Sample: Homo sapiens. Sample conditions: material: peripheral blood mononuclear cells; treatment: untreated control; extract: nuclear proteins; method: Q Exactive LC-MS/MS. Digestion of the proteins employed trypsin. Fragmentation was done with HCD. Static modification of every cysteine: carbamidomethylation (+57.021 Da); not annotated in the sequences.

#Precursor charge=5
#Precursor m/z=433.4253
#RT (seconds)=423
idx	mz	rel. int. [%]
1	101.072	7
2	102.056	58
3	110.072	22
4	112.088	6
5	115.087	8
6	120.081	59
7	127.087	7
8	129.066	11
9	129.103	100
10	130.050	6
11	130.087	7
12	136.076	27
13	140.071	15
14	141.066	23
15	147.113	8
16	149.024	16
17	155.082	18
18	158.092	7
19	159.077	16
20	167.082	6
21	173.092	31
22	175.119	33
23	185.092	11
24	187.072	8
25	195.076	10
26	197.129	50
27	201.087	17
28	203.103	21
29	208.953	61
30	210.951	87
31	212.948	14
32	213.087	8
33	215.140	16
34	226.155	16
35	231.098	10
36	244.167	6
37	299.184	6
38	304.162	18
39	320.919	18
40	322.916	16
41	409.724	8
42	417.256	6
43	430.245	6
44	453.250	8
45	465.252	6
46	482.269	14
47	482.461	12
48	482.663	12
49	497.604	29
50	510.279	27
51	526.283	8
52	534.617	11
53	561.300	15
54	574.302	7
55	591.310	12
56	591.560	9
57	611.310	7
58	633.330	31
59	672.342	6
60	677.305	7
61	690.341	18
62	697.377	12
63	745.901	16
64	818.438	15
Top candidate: ELAETEPKFNSVKEKEER
Estimated probability: 0.99
Elemental formula: C93H151N25O34
Calculated monoisotopic mass: 2162.0855 Da
Error: +2.1 ppm
Protein: Structural maintenance of chromosomes protein 3 (SMC3, Q9UQE7)
Protein positions: 343-360
Measured neutral mass: 2162.090 Da
Order not fixed by the main ion series: E1-E4, T5-E6, F9-V12, K15-E16
Fragment assignments: y1+ +R at 175.119; y2+ +E at 304.162; y4+ +KE at 561.300; y5+ +E at 690.341; y6+ +K at 818.438; y6++ at 409.724; y10++ at 633.330; y11++ +K at 697.377; y11+++ at 465.252; y12++ +P at 745.901; y12+++ at 497.604; y14+++ +TE at 574.302; y1-NH3+ at 158.092; a1+ at 102.056; a2+ at 215.140; R-NH3 immonium at 112.088; F immonium at 120.081